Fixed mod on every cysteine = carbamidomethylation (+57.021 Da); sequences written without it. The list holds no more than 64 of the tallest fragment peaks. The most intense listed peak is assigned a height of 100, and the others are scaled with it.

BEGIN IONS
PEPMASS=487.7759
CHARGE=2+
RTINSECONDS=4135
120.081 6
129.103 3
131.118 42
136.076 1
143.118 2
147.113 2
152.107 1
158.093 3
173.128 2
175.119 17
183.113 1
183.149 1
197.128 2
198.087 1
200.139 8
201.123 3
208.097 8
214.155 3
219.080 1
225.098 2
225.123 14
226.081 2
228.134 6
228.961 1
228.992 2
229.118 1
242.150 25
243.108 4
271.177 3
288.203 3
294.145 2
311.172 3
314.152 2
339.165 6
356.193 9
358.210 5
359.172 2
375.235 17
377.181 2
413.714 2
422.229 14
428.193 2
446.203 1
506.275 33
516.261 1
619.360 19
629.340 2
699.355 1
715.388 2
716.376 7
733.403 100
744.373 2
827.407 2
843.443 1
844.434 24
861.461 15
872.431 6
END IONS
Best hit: LQNIMSIR (very high)
Calculated mass: 973.5379 Da
Share of listed intensity explained: 76%
Cleavages seen: 7 of 7
Observed mass: 973.537 Da
Peptide ends: one end was not made by the enzyme
Assigned peaks:
y6 733.403
y4 506.275
b2 242.150
y7-NH3 844.434
y5 619.360
y1 175.119
y3 375.235
y7 861.461
y7-H2O++ 422.229
b2-NH3 225.123
b3 356.193
int(NI-CO) 200.139
y6-NH3 716.376
int(NI) 228.134
b3-NH3 339.165
y3-NH3 358.210
int(QN) 243.108
y2-NH3 271.177
a2 214.155
y2 288.203
int(SI) 201.123
y1-NH3 158.093
int(SI-CO) 173.128
y6-H2O 715.388
int(MS) 219.080
int(SI-H2O) 183.113
y7-H2O 843.443

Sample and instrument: Sample details: organism: Metallosphaera javensis; material: whole cells; treatment: none (host monoculture). Digestion enzyme: trypsin. Measured on Orbitrap Exploris 480 (HCD).